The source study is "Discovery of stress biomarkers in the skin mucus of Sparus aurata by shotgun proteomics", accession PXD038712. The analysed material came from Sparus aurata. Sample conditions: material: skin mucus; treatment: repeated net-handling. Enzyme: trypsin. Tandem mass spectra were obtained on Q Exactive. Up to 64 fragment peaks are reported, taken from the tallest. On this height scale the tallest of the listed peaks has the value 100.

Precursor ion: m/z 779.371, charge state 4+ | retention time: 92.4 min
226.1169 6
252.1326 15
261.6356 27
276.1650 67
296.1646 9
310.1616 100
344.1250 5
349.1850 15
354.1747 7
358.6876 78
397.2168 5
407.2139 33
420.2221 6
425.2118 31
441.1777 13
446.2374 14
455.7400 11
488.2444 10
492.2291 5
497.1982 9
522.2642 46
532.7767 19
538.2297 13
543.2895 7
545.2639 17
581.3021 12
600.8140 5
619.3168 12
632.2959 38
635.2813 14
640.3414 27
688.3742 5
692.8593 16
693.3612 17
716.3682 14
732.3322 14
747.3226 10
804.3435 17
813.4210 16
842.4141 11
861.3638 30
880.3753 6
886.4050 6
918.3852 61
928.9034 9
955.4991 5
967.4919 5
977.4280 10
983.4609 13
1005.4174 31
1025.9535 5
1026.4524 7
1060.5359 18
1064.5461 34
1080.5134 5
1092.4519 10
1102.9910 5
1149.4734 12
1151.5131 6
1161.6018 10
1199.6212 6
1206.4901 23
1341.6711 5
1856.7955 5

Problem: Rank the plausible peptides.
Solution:
  APAGGAPPPPPPGPPPPPMDLGGSSGGGDSGPDTR [95%]
  PAAGGAPPPPPPGPPPPPMDLGGSSGGGDSGPDTR [5%]

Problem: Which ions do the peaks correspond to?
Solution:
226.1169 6 internal PAG
252.1326 15 internal PPG
261.6356 27 ?
276.1650 67 y2+
296.1646 9 ?
310.1616 100 ?
344.1250 5 internal PMD
349.1850 15 internal PPPG
354.1747 7 b5+
358.6876 78 ?
397.2168 5 a6+
407.2139 33 ?
420.2221 6 ?
425.2118 31 b6+
441.1777 13 internal PPMD
446.2374 14 internal PPPPG
455.7400 11 ?
488.2444 10 y4+
492.2291 5 ?
497.1982 9 ?
522.2642 46 b7+
532.7767 19 ?
538.2297 13 internal PPPMD
543.2895 7 internal PPPPPG
545.2639 17 y5+
581.3021 12 ?
600.8140 5 ?
619.3168 12 b8+
632.2959 38 y6+
635.2813 14 internal PPPPMD
640.3414 27 ?
688.3742 5 a9+
692.8593 16 ?
693.3612 17 ?
716.3682 14 b9+
732.3322 14 ?
747.3226 10 y7+
804.3435 17 y8+
813.4210 16 b10+
842.4141 11 ?
861.3638 30 y9+
880.3753 6 y19++
886.4050 6 ?
918.3852 61 y10+
928.9034 9 y20++
955.4991 5 ?
967.4919 5 ?
977.4280 10 y21++
983.4609 13 ?
1005.4174 31 y11+
1025.9535 5 y22++
1026.4524 7 y22++ isotope
1060.5359 18 ?
1064.5461 34 b13+
1080.5134 5 ?
1092.4519 10 y12+
1102.9910 5 y24++
1149.4734 12 y13+
1151.5131 6 y25++
1161.6018 10 b14+
1199.6212 6 ?
1206.4901 23 y14+
1341.6711 5 ?
1856.7955 5 y20+

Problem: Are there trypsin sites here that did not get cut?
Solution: Missed sites: 0.

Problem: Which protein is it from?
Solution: Adenylyl cyclase-associated protein (CAP1, A0A671U7N5), residues 223 to 257.